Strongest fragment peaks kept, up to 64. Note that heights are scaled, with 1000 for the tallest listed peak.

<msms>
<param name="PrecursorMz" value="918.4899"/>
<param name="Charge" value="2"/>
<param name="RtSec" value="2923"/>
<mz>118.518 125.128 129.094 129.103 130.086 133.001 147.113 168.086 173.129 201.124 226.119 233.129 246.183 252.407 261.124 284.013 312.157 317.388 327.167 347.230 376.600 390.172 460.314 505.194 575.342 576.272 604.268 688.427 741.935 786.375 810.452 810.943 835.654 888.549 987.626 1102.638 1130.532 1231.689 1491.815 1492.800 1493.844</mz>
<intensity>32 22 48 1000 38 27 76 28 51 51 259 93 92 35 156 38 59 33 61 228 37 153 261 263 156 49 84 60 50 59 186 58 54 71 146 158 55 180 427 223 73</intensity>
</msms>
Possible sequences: {"TDKPYEDVSIIN[Deamidated]ITVK": 0.99}
Modified residues: deamidation on N12
Calculated monoisotopic mass: 1834.9564 Da
Precursor error: +4.8 ppm
Share of listed intensity explained: 72%
Source protein: Peptidylprolyl isomerase domain and WD repeat-containing protein 1 (PPWD1, Q96BP3)
Residues: 631-646
Organism: Homo sapiens
Measured neutral mass: 1834.965 Da
Fragment annotation:
- 129.103: y1-18
- 130.086: y1-17
- 147.113: y1
- 173.129: int SI-28
- 201.124: int SI
- 233.129: int PY-28
- 246.183: y2
- 261.124: int PY
- 327.167: b3-18
- 347.230: y3
- 460.314: y4
- 505.194: int PYED
- 575.342: y5
- 604.268: int PYEDV
- 688.427: y6
- 810.452: y14^2
- 888.549: y8
- 1102.638: y10
- 1130.532: b10-18
- 1231.689: y11
- 1491.815: y13

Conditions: The specimen is from Homo sapiens. Digested with trypsin. Ion dissociation was performed by HCD.